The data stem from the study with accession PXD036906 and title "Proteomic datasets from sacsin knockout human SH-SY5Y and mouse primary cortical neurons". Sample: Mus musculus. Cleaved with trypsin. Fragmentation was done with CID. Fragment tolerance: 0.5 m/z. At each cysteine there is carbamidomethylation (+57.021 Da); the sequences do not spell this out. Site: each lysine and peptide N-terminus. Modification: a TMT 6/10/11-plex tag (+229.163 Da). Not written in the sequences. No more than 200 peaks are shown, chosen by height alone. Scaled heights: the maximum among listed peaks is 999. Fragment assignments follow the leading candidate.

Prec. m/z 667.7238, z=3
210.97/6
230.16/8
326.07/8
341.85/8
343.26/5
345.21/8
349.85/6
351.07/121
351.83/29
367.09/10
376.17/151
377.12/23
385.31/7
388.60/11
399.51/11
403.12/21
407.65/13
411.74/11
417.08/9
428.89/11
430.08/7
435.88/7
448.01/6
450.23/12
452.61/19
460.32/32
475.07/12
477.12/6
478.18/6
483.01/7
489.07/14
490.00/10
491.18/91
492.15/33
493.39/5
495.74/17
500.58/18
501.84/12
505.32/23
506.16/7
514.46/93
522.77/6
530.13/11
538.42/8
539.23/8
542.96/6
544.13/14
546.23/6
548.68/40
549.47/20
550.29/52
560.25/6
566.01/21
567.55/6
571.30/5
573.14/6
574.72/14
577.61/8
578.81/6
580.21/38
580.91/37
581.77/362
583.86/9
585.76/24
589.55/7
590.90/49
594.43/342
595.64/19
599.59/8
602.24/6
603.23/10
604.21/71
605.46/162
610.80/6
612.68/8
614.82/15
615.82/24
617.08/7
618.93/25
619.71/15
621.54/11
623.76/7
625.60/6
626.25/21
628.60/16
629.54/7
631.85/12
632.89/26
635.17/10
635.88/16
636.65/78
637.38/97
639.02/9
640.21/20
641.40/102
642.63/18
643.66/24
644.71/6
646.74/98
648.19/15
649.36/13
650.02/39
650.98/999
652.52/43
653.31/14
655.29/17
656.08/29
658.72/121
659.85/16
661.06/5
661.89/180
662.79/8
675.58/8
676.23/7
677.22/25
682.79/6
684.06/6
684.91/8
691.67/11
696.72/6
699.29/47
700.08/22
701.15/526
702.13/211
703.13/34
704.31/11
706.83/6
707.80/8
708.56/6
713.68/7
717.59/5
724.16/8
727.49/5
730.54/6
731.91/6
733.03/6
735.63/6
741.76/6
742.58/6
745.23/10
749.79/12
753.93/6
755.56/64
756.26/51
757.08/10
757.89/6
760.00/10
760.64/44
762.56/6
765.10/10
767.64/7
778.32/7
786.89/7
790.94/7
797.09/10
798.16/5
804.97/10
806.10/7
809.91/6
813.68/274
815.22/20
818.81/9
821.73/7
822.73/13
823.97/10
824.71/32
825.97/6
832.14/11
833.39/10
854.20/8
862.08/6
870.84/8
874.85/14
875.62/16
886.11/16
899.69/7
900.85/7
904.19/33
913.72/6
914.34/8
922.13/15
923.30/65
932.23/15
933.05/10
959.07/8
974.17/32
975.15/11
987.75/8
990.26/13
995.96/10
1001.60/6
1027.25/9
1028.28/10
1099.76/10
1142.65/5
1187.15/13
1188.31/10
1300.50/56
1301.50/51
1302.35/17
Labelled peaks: 351.07 is y4++, 376.17 is y1, 377.12 is y1 isotope, 491.18 is y2, 492.15 is y2 isotope, 514.46 is b7++, 594.43 is b8++, 604.21 is y3, 650.98 is b9++, 661.89 is precursor-H2O+++, 699.29 is b10++, 701.15 is y4, 702.13 is y4 isotope, 813.68 is b12++, 1300.50 is b9, 1301.50 is b9 isotope
Sequences that fit:
* RLNIATECLPLDK (0.99)
Chemical formula: C82[13C]8H155N21[15N]2O25S
Calculated monoisotopic mass: 2000.1494 Da
Precursor mass error: +0.1 ppm
Cleavages seen: 6 of 12
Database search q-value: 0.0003
Taxon: Mus musculus
Observed mass: 2000.150 Da
Order taken from the database: R1-E7